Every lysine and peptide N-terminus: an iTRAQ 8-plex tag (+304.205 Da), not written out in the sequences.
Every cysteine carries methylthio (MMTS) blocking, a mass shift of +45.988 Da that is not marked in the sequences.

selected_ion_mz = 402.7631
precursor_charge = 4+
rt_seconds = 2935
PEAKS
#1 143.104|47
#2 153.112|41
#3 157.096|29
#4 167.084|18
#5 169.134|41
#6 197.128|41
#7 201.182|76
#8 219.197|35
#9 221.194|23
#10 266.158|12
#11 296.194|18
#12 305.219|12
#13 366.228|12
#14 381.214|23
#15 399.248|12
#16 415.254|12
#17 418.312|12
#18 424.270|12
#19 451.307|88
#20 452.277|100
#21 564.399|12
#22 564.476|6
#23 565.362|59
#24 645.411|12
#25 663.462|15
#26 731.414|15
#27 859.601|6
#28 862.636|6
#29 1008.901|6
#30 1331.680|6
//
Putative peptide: FLPSPVVIK (secure, 99%)
Theoretical neutral mass: 1607.0272 Da
Error: -2.4 ppm
Matched intensity: 40%
Cleavages seen: 6 of 8
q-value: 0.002
Taxon: Homo sapiens
Order taken from the database: P3-S4, P5-V6
Marked peaks: 296.194 = internal-PVV | 381.214 = internal-PSPV | 451.307 = y1 | 452.277 = b1 | 564.399 = y2 | 565.362 = b2 | 663.462 = y3 | 859.601 = y5

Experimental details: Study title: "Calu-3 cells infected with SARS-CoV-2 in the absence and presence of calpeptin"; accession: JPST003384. The analysed material came from Homo sapiens. Recorded for this sample: strain: Calu-3; material: cells. Digest: trypsin. The peptides were measured on TripleTOF 5600.